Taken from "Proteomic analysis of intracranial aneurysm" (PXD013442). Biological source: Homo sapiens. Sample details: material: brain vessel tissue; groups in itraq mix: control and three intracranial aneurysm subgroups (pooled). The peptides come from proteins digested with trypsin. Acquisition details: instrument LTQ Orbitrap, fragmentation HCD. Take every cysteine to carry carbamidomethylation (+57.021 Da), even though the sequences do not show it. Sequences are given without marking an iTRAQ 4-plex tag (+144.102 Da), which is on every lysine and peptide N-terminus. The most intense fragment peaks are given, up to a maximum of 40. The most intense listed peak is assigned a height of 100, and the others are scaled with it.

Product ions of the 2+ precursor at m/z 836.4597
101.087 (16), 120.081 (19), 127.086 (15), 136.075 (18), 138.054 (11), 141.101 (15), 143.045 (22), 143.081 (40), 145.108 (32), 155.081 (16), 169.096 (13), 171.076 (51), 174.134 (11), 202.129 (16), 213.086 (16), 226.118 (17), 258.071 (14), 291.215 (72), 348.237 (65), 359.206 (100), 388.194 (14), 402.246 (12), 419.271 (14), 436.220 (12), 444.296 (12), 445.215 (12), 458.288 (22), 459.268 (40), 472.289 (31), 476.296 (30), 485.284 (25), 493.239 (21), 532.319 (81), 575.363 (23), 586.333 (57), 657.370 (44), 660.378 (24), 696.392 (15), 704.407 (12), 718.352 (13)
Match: VDINAPDVEVQGK
Confidence: 99%
Precursor mass error: -2.1 ppm
Backbone bonds with an ion: 10 of 12
Protein: Neuroblast differentiation-associated protein AHNAK (AHNAK, Q09666)
Location: 3385-3397
Species: Homo sapiens
Observed mass: 1670.905 Da
Order taken from the database: V1-D2, P6-D7
Peaks accounted for:
141.101,internal AP-CO
145.108,intact tag
169.096,internal AP
213.086,internal PD
291.215,y1
348.237,y2
359.206,b2
402.246,y6^2
444.296,a3
458.288,y3-H2O
459.268,y3-NH3
472.289,b3
476.296,y3
575.363,y4
586.333,b4
657.370,b5
704.407,y5